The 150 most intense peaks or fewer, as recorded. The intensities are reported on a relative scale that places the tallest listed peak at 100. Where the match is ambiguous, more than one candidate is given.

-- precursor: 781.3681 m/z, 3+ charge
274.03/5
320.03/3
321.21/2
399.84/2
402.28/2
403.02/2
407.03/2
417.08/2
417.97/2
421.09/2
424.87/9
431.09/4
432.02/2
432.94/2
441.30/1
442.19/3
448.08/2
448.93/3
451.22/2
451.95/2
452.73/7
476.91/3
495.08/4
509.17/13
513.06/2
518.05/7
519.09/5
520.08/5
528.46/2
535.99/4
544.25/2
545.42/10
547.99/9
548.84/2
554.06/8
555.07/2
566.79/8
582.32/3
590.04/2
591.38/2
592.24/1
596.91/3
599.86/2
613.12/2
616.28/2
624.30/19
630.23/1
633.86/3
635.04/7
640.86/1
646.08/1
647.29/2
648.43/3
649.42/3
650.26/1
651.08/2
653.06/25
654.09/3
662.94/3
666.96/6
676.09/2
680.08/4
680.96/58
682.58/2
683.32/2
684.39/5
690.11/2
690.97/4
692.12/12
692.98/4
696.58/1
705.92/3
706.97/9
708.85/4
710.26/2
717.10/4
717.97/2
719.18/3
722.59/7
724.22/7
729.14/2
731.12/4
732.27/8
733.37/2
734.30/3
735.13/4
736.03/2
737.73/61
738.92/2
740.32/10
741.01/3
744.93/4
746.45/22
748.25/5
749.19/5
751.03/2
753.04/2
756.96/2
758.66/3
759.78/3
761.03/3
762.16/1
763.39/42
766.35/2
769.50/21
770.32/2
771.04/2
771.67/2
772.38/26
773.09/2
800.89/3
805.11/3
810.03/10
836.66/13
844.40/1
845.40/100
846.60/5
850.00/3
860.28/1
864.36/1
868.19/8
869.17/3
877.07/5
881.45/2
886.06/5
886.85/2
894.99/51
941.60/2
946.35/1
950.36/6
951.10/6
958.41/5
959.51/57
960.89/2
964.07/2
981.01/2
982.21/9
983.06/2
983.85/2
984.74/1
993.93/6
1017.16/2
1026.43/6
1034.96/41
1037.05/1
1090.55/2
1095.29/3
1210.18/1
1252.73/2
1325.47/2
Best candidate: (tmtpro)-HPHDIIDDINSGAVEC(triox)PAS 0.90
Elemental formula: C91[13C]7H153N25[15N]2O37S
Theoretical neutral mass: 2341.0817 Da
Precursor error: +0.3 ppm
Share of listed intensity explained: 56%
Backbone bonds with an ion: 12 of 18
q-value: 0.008
Protein: Large ribosomal subunit protein uL11 (RPL12, P30050)
Residues: 147-165
Observed mass: 2341.082 Da
Fragment matches: 845.40 b13(2+) | 737.73 b10(2+) | 680.96 b9(2+) | 959.51 b15(2+) | 894.99 b14(2+) | 1034.96 b16(2+) | 772.38 b11-H2O(2+) | 653.06 y6 | 746.45 b18(3+) | 624.30 b8(2+) | 509.17 b6(2+) | 810.03 b12(2+) | 424.87 y4 | 982.21 y10 | 554.06 y5 | 566.79 b7(2+) | 868.19 y9 | 724.22 y7 | 274.03 y3 | 535.99 y5-H2O | 654.09 y6 isotope | 442.19 b1 | 869.17 y9 isotope | 1095.29 y11 | 555.07 y5 isotope | 1325.47 y13 | 407.03 y4-H2O | 983.06 y10 isotope

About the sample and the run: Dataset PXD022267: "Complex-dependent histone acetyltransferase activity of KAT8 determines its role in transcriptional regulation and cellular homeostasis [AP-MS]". The sample originates from Homo sapiens. Experimental condition: strain: THP-1; material: cells, anti-FLAG immunoprecipitate; treatment: anti-FLAG pull-down; mixed bait: parental, FLAG-KANSL2, FLAG-KANSL3, FLAG-KAT8. Digestion of the proteins employed trypsin. Which instrument and fragmentation? Orbitrap Fusion Lumos and CID. The fragment scans are low resolution (about ±0.5 m/z).